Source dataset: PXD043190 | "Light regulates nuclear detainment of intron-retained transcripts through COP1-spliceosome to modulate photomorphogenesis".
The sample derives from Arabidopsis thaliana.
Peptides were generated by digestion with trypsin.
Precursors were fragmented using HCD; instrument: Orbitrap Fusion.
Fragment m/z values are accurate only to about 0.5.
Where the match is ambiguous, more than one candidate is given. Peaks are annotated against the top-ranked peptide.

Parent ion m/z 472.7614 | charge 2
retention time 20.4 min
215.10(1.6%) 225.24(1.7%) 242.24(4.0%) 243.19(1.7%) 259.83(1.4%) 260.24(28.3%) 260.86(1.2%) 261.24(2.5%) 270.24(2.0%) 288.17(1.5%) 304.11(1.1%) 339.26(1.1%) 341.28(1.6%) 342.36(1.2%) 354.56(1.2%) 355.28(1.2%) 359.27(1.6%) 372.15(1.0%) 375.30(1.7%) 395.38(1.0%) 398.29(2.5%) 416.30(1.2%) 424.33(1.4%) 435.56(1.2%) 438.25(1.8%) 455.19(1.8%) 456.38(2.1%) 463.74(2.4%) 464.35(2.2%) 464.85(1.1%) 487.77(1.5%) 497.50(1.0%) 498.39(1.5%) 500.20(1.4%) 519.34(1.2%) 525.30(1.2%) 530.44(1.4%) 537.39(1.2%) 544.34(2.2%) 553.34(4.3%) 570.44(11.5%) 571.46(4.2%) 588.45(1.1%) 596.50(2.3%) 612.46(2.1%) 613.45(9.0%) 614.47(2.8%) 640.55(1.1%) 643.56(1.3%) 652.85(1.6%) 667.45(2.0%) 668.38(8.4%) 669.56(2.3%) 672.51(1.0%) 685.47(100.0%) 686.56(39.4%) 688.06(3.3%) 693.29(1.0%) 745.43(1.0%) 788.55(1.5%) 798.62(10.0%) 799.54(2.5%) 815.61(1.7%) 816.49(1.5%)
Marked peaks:
260.24: y2
270.24: b2
398.29: b3
570.44: b5
685.47: b6
798.62: b7
553.34: b5-NH3
668.38: b6-NH3
463.74: prec-H2O^2
571.46: b5 iso1
669.56: b6-NH3 iso1
686.56: b6 iso1
799.54: b7 iso1
Assignment: RLQGDDIK - confident, 99%
PTMs: none
Molecular formula: C39H69N13O14
Theoretical neutral mass: 943.5087 Da
Backbone bonds with an ion: 5 of 7
Neutral mass: 943.508 Da
Stretches of unproven order: R1-L2, G4-D5